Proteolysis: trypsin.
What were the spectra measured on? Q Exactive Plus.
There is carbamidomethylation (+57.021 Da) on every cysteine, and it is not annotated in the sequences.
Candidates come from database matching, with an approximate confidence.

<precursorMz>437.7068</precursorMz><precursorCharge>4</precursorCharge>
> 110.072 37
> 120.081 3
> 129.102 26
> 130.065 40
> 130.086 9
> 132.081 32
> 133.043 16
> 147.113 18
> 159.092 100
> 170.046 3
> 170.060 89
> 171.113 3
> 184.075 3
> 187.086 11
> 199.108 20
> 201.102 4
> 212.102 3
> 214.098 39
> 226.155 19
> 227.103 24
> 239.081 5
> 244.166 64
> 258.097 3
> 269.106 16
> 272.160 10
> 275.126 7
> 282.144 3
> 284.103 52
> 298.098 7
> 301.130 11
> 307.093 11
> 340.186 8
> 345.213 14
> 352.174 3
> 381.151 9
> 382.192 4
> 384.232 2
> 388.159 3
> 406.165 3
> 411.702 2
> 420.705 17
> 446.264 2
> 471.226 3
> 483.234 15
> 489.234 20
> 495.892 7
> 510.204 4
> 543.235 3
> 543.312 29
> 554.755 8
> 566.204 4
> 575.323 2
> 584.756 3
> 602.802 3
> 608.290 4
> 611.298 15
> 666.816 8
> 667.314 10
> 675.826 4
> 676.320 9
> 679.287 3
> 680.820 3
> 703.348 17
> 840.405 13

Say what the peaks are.
y1+ +K: 147.113
y2+ +P: 244.166
y3+ +T: 345.213
y4+ +T: 446.264
y5+ +P: 543.312
y5++: 272.160
y6+ +C: 703.348
y6++: 352.174
y7+ +H: 840.405
y7++: 420.705
y8++ +H: 489.234
y9++ +M: 554.755
y10++ +I: 611.298
y11++ +E: 675.826
y12+++ +P: 483.234
b2+ +WN: 301.130
y1-H2O+: 129.102
y1-NH3+: 130.086
y2-H2O+: 226.155
y7-H2O++: 411.702
y11-H2O++: 666.816
b2-NH3+: 284.103
b3-NH3+: 381.151
b4-NH3+: 510.204
internal PT-CO: 171.113
internal PT: 199.108
internal NP: 212.102
internal PE: 227.103
internal MH: 269.106
internal HH: 275.126
internal HC: 298.098
internal PEI: 340.186
internal IMH: 382.192
internal MHH: 406.165
internal PEIM: 471.226
internal PEIMH: 608.290
immonium H: 110.072
immonium C(cam): 133.043
immonium W: 159.092
y11-H2O++ M+1: 667.314

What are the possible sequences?
1. WNPEIMHHCPTTPK 0.99

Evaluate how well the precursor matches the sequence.
From the calculated m/z, 437.7065, an error of +0.6 ppm follows.

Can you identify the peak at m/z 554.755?
The ion y9++ accounts for m/z 554.755: the last 9 residues (MHHCPTTPK), charge 2+.

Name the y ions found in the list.
y1, y2, y3, y4, y5, y6, y7, y8, y9, y10, y11 and y12.

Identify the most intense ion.
m/z 159.092 = immonium W; the immonium ion of tryptophan.